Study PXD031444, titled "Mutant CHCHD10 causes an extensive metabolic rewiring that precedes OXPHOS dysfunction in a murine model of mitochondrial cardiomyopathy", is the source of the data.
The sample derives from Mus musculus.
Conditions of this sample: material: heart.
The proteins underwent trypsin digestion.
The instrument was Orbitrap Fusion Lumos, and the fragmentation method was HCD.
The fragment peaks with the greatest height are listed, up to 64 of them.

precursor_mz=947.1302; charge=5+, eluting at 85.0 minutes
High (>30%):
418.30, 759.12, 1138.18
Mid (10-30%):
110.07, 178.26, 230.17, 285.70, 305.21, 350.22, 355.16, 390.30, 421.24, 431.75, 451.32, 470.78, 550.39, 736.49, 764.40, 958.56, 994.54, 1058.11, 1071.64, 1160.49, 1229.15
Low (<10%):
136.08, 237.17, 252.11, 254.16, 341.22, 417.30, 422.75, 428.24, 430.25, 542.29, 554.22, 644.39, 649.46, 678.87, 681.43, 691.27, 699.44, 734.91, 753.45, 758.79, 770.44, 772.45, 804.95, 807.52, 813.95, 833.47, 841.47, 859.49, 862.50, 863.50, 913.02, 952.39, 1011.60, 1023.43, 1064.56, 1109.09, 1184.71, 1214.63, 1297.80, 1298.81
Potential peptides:
1. (tmtpro)-IPEQSVLLLHAC(cam)AHNPTGVDPRPEQWK(tmtpro)EIASVVK(tmtpro)	99%
Elemental formula: C194[13C]21H347N51[15N]6O59S | Calculated mass: 4730.6152 Da | Bond coverage: 17 of 33 | Protein match: Aspartate aminotransferase, mitochondrial (Got2, P05202) | Residues the ladder does not order: P2-E3, H10-A11, A13-N15, P16-D20, P21-R22, P23-I29
Annotated peaks: {"immonium H": 110.07, "internal HN": 252.11, "internal PR": 254.16, "tag ion": 305.21, "internal PEQ": 355.16, "a1": 390.30, "b1": 418.30, "y1": 451.32, "y2": 550.39, "b3": 644.39, "y3": 649.46, "y4": 736.49, "b11^2+": 753.45, "y14^3+": 759.12, "b4": 772.45, "y5": 807.52, "b12^2+": 833.47, "b5-18": 841.47, "b5": 859.49, "b6": 958.56, "b15^2+": 994.54, "y12^2+": 1011.60, "b7": 1071.64, "y14^2+": 1138.18, "b20^2+": 1229.15, "b9": 1297.80, "b9 M+1": 1298.81}